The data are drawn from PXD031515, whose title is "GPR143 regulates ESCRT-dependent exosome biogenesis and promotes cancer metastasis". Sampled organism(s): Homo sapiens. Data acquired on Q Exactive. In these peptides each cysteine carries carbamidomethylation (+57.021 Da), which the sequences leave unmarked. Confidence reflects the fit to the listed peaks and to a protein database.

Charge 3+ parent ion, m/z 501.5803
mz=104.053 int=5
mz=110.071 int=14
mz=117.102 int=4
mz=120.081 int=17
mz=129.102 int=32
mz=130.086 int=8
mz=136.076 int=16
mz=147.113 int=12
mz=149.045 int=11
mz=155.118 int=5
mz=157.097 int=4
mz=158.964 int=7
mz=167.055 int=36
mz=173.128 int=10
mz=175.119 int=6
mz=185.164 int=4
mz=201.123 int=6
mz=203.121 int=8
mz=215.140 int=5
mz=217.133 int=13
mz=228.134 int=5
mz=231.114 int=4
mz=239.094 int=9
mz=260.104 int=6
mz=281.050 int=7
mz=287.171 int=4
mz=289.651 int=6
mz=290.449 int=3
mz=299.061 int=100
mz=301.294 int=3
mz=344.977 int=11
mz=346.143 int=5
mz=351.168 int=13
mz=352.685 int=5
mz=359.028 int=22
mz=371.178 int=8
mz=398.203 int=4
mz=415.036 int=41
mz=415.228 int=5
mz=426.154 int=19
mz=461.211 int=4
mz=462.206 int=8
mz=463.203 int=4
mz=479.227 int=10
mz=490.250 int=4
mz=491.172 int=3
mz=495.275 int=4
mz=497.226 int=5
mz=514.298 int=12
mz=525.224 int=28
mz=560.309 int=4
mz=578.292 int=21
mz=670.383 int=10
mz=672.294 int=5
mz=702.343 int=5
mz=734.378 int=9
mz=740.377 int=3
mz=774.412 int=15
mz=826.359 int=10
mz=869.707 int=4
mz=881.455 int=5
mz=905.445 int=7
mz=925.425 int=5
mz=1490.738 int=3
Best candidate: CQHVPFGVVQGM[Oxidation]K (almost certain)
PTMs: oxidation on M12
Calculated monoisotopic mass: 1501.7170 Da
Precursor mass error: +1.4 ppm
Explained intensity: 39%
From protein: Probable arginine--tRNA ligase, mitochondrial (RARS2, Q5T160)
Protein positions: 372-384
Observed mass: 1501.719 Da
Peaks accounted for:
104.053,immonium M
110.071,immonium H
120.081,immonium F
129.102,y1-H2O
130.086,y1-NH3
147.113,y1
287.171,y3-CH4SO
289.651,y5++
351.168,y3
415.228,y4-CH4SO
426.154,b3
461.211,y4-H2O
462.206,y4-NH3
463.203,y4-NH3 M+1
479.227,y4
497.226,a4
514.298,y5-CH4SO
525.224,b4
578.292,y5
670.383,y7-CH4SO
734.378,y7
826.359,b7
881.455,y8
925.425,b8